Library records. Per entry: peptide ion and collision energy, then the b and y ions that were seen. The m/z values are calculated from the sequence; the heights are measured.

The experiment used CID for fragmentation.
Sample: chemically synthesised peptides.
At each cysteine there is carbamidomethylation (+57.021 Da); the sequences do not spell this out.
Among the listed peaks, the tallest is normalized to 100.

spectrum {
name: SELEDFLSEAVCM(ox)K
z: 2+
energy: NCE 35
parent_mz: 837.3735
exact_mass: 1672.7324
No.	mz	Relative intensity	label
1	294.148	8	y2
2	330.166	6	b3
3	454.179	100	y3
4	459.209	14	b4
5	477.225	3	y8++
6	553.247	73	y4
7	574.235	17	b5
8	608.273	1	y10++
9	624.284	65	y5
10	672.794	4	y11++
11	721.304	29	b6
12	729.336	45	y12++
13	753.327	57	y6
14	793.857	5	y13++
15	840.359	2	y7
16	921.420	27	b8
17	953.443	68	y8
18	1050.463	26	b9
19	1100.511	38	y9
20	1121.500	45	b10
21	1215.538	44	y10
22	1220.568	71	b11
23	1344.581	19	y11
24	1380.599	12	b12
25	1457.665	4	y12
26	1527.634	14	b13
}

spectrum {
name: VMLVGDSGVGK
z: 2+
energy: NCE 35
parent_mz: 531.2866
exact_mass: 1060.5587
No.	mz	Relative intensity	label
1	204.134	6	y2
2	231.116	32	b2
3	344.200	32	b3
4	360.224	2	y4
5	416.232	22	y9++
6	443.269	32	b4
7	447.256	5	y5
8	481.752	6	y10++
9	500.290	5	b5
10	562.283	7	y6
11	615.317	3	b6
12	619.305	85	y7
13	702.349	2	b7
14	718.373	57	y8
15	759.371	1	b8
16	831.457	100	y9
17	858.439	9	b9
18	915.460	1	b10
19	962.498	3	y10
}

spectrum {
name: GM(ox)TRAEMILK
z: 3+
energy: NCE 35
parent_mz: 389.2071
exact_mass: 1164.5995
No.	mz	Relative intensity	label
1	130.602	2	y2++
2	147.113	4	y1
3	187.144	8	y3++
4	205.064	7	b2
5	231.610	3	b4++
6	252.664	2	y4++
7	260.197	4	y2
8	306.112	5	b3
9	331.650	8	b6++
10	352.704	3	y6++
11	373.281	9	y3
12	397.170	1	b7++
13	430.755	7	y7++
14	453.712	2	b8++
15	462.213	4	b4
16	481.279	100	y8++
17	504.321	12	y4
18	510.254	2	b9++
19	533.250	10	b5
20	554.796	2	y9++
21	633.364	1	y5
22	662.293	2	b6
23	704.401	2	y6
}

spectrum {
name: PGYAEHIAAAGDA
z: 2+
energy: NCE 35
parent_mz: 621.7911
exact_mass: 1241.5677
No.	mz	Relative intensity	label
1	205.082	3	y2
2	262.103	3	y3
3	318.145	2	b3
4	333.140	8	y4
5	384.687	3	b7++
6	389.182	2	b4
7	404.178	8	y5
8	420.206	6	b8++
9	455.725	21	b9++
10	475.215	11	y6
11	491.243	22	b10++
12	518.225	5	b5
13	519.754	10	b11++
14	573.265	2	y12++
15	577.267	100	b12++
16	588.299	4	y7
17	655.283	8	b6
18	725.358	6	y8
19	768.367	23	b7
20	839.405	22	b8
21	854.400	3	y9
22	910.442	23	b9
23	925.437	3	y10
24	981.479	14	b10
25	1038.500	5	b11
26	1088.501	2	y11
27	1145.522	2	y12
}

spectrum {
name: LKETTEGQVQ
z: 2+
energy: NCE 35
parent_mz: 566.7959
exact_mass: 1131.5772
No.	mz	Relative intensity	label
1	242.186	12	b2
2	246.145	30	y2
3	371.229	8	b3
4	374.203	3	y3
5	431.225	31	y4
6	444.227	5	b8++
7	472.277	19	b4
8	493.761	9	b9++
9	510.254	9	y9++
10	560.267	6	y5
11	573.324	3	b5
12	661.315	23	y6
13	702.367	37	b6
14	759.388	4	b7
15	762.363	9	y7
16	887.447	34	b8
17	891.405	29	y8
18	986.515	100	b9
19	1019.500	3	y9
}

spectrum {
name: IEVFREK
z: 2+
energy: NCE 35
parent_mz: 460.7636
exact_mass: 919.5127
No.	mz	Relative intensity	label
1	147.113	6	y1
2	243.134	51	b2
3	276.155	7	y2
4	339.700	30	y5++
5	342.202	6	b3
6	387.711	1	b6++
7	404.222	25	y6++
8	432.257	12	y3
9	579.325	34	y4
10	645.372	3	b5
11	678.393	100	y5
12	774.414	11	b6
13	807.436	14	y6
}

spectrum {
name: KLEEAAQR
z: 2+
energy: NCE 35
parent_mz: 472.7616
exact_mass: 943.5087
No.	mz	Relative intensity	label
1	175.119	12	y1
2	242.186	8	b2
3	286.158	2	b5++
4	287.651	2	y5++
5	303.178	8	y2
6	371.229	14	b3
7	374.215	14	y3
8	385.706	8	b7++
9	408.714	10	y7++
10	445.252	39	y4
11	500.271	6	b4
12	571.309	10	b5
13	574.294	33	y5
14	642.346	8	b6
15	703.337	100	y6
16	770.404	6	b7
17	816.421	96	y7
}

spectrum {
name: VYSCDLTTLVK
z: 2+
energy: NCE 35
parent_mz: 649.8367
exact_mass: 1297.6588
No.	mz	Relative intensity	label
1	246.181	3	y2
2	263.139	18	b2
3	350.171	5	b3
4	359.265	3	y3
5	460.313	9	y4
6	475.255	2	y8++
7	510.202	11	b4
8	518.771	15	y9++
9	561.361	8	y5
10	600.302	9	y10++
11	625.229	4	b5
12	674.445	6	y6
13	738.313	3	b6
14	789.472	10	y7
15	839.360	2	b7
16	940.408	1	b8
17	949.502	14	y8
18	1036.534	100	y9
19	1053.492	2	b9
20	1152.561	8	b10
21	1199.598	2	y10
}

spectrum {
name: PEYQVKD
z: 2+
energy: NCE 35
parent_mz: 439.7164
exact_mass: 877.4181
No.	mz	Relative intensity	label
1	134.045	3	y1
2	227.103	46	b2
3	245.137	5	y4++
4	262.140	23	y2
5	326.669	1	y5++
6	361.208	14	y3
7	373.198	14	b6++
8	390.166	22	b3
9	391.190	11	y6++
10	489.267	7	y4
11	518.225	28	b4
12	617.293	92	b5
13	652.330	100	y5
14	745.388	8	b6
15	781.373	23	y6
}

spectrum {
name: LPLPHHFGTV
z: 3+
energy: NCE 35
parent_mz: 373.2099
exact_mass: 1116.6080
No.	mz	Relative intensity	label
1	118.086	7	y1
2	211.144	7	b2
3	219.134	3	y2
4	279.674	1	b5++
5	348.203	4	b6++
6	397.701	3	y7++
7	421.737	3	b7++
8	423.224	3	y4
9	450.248	12	b8++
10	454.243	12	y8++
11	500.772	77	b9++
12	502.769	100	y9++
13	794.394	4	y7
}

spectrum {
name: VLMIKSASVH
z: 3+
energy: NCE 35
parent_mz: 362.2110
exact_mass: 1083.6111
No.	mz	Relative intensity	label
1	213.160	10	b2
2	314.674	1	y6++
3	344.200	2	b3
4	371.216	2	y7++
5	372.228	1	b7++
6	436.737	100	y8++
7	493.279	14	y9++
8	500.246	2	y5
}

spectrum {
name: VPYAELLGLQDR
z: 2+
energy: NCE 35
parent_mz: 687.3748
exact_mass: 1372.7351
No.	mz	Relative intensity	label
1	290.146	4	y2
2	360.192	4	b3
3	418.204	15	y3
4	431.229	5	b4
5	531.289	16	y4
6	560.271	12	b5
7	588.310	100	y5
8	589.314	21	y10++
9	637.841	59	y11++
10	673.356	20	b6
11	701.394	39	y6
12	786.440	35	b7
13	814.478	27	y7
14	843.461	8	b8
15	943.521	25	y8
16	956.545	8	b9
17	1014.558	20	y9
18	1084.604	4	b10
19	1177.621	20	y10
20	1199.631	3	b11
21	1274.674	2	y11
}